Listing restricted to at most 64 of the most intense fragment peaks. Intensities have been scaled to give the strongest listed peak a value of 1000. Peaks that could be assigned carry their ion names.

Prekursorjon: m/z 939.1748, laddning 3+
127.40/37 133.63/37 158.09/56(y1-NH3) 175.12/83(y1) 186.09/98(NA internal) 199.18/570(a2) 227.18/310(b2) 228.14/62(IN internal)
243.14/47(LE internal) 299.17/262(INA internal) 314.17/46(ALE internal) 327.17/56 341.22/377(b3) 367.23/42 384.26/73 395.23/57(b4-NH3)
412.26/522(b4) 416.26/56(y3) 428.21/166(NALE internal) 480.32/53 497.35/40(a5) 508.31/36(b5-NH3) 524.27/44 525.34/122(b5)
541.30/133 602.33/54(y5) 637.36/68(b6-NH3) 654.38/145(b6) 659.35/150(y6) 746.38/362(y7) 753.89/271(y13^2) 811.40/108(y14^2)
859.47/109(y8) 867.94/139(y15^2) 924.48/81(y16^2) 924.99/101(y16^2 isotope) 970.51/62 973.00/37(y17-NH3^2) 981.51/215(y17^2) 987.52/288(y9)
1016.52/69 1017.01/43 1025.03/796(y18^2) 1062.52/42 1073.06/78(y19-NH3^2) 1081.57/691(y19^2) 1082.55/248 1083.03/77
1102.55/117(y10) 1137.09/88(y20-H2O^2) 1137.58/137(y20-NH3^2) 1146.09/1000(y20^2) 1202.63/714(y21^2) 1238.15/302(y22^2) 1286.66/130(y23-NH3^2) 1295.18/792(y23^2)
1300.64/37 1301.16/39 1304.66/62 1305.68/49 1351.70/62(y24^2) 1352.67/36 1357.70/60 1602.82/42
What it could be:
1. IINALEISNILDRTFDQLSGGELQR	toss-up
2. IINALELSNLLDRTFDQLSGGELQR	toss-up
I/L variants: identical fragment masses.
Neutral mass: 2814.503 Da

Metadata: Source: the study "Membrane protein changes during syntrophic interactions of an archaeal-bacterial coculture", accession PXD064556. Species listed for the study: Nitratidesulfovibrio vulgaris str. Hildenborough and Methanococcus maripaludis S2. The peptides result from digestion with trypsin. Instrument: Orbitrap Exploris 480, HCD.